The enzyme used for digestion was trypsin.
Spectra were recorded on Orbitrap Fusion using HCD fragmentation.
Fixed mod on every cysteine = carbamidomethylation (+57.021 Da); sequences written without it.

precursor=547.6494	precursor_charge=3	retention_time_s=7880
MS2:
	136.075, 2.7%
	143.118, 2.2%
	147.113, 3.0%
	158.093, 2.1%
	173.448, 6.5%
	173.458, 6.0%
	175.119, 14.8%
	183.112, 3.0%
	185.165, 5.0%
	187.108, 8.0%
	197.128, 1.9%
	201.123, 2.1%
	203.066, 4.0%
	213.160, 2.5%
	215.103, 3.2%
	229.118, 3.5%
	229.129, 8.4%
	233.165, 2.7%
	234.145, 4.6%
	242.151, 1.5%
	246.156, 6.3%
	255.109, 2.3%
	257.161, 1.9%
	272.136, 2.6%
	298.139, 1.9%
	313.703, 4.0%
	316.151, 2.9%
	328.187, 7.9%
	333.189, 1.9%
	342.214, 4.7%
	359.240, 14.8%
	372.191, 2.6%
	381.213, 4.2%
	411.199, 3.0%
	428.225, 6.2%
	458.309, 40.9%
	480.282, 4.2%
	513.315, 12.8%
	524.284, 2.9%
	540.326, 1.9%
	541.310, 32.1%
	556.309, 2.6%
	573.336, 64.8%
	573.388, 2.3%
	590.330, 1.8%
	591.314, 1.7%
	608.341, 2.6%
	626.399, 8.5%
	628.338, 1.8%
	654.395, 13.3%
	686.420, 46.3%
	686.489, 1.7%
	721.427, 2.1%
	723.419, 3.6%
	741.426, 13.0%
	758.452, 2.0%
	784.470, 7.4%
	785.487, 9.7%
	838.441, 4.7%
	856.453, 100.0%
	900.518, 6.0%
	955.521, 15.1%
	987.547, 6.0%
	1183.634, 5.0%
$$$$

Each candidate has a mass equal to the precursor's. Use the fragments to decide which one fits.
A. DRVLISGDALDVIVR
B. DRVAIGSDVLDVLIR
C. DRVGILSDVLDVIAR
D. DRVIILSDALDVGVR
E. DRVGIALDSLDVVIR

C (DRVGILSDVLDVIAR). b and y ions matched to peaks: 6 for A, 2 for B, 17 for C, 2 for D and 4 for E.

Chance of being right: 99%
Marked peaks:
| m/z | ion |
|---|---|
| 856.453 | b8 |
| 573.336 | y5 |
| 686.420 | y6 |
| 458.309 | y4 |
| 541.310 | b5 |
| 955.521 | b9 |
| 359.240 | y3 |
| 175.119 | y1 |
| 654.395 | b6 |
| 741.426 | b7 |
| 513.315 | a5 |
| 785.487 | y7 |
| 626.399 | a6 |
| 229.129 | y2-NH3 |
| 187.108 | int(DV-CO) |
| 328.187 | int(DVL) |
| 246.156 | y2 |
| 428.225 | b4 |
| 987.547 | y9 |
| 900.518 | y8 |
| 185.165 | int(VL-CO) |
| 1183.634 | b11 |
| 342.214 | y3-NH3 |
| 838.441 | b8-H2O |
| 203.066 | int(SD) |
| 723.419 | b7-H2O |
| 229.118 | int(LD) |
| 215.103 | int(DV) |
| 183.112 | int(LS-H2O) |
| 411.199 | b4-NH3 |
| 316.151 | int(LSD) |
| 524.284 | b5-NH3 |
| 556.309 | y5-NH3 |
| 272.136 | b2 |
| 213.160 | int(VL) |
| 255.109 | b2-NH3 |
| 201.123 | int(LS) |
| 158.093 | y1-NH3 |
| 298.139 | int(LSD-H2O) |